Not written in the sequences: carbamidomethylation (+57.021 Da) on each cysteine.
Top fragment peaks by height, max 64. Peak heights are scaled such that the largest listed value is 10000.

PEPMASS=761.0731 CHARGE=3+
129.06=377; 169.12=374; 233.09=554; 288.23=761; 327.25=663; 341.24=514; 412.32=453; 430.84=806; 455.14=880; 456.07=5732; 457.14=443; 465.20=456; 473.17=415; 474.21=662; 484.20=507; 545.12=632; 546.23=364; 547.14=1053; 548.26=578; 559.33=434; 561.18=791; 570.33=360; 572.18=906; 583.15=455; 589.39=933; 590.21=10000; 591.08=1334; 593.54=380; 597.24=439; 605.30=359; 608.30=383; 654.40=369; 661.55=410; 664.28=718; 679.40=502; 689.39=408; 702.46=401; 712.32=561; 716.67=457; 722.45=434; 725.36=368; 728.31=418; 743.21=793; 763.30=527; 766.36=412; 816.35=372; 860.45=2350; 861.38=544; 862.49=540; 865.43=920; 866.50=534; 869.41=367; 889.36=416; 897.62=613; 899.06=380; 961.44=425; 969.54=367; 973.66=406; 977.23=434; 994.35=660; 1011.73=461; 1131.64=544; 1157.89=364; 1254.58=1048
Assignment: GIGIVPDELDGLELPVTADVMK, probability 0.90
Modifications: none; Calculated monoisotopic mass: 2280.1923 Da; Share of listed intensity explained: 35%; Backbone bonds with an ion: 6 of 21; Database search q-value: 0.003; Residues whose order the peaks leave open: G1-I4, V5-G11, P15-V16, T17-K22
Matched peaks: 129.06 = y1-H2O, 341.24 = b4, 430.84 = y8 2+, 474.21 = y4-H2O, 590.21 = b12 2+, 608.30 = y11 2+, 664.28 = y6, 860.45 = y8, 861.38 = y8 M+1, 973.66 = y9, 1254.58 = y12-H2O

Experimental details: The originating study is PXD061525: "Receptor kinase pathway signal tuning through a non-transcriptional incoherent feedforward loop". Source organism: Arabidopsis thaliana. The sample: treatment: CLE45 peptide; material: roots; dose: 20 nM; time: 3 h treatment; extract: anti-GFP immunoprecipitate, gel lane 15-250 kDa. The proteins underwent trypsin digestion. Spectra were acquired on Orbitrap Fusion. Fragments were measured at unit resolution, so match them within 0.5 m/z.